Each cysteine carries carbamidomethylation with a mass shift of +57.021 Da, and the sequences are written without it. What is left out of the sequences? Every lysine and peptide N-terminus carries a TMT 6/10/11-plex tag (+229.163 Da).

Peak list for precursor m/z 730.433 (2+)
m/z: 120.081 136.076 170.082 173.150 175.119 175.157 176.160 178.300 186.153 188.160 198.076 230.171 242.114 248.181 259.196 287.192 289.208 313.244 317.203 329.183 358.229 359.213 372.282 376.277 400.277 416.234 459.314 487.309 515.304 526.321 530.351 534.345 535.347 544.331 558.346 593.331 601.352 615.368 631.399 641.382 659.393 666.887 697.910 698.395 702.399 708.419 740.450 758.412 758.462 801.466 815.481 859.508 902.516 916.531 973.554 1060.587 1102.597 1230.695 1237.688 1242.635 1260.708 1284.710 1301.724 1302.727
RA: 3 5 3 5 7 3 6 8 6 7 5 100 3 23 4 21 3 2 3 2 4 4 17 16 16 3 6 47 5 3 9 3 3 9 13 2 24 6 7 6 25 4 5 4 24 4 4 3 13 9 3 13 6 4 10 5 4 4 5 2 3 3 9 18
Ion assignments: [(376.277, "y1"), (544.331, "y3"), (601.352, "y4"), (702.399, "y5"), (801.466, "y6"), (902.516, "y7"), (1060.587, "y9"), (287.192, "b1"), (400.277, "b2"), (487.309, "b3"), (558.346, "b4"), (659.393, "b5"), (758.462, "b6"), (859.508, "b7"), (916.531, "b8"), (973.554, "b9"), (526.321, "y3-H2O"), (641.382, "b5-H2O"), (740.450, "b6-H2O"), (259.196, "a1"), (372.282, "a2"), (459.314, "a3"), (530.351, "a4"), (631.399, "a5"), (230.171, "intact tag")]
Sequences that fit:
1. GLSATVTGGQ(-nh3)K (50%)
Measured neutral mass: 1458.851 Da

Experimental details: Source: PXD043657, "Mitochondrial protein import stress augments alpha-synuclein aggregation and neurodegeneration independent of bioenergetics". Taxonomy: Mus musculus. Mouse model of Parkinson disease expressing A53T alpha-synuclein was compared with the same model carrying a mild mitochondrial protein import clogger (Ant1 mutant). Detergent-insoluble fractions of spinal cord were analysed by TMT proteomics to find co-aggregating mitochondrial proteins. The sample: material: spinal cord, Triton X-100 insoluble fraction; extract: 0.5% Triton X-100 insoluble fraction. enzyme=trypsin. What were the spectra measured on? Orbitrap Fusion Lumos.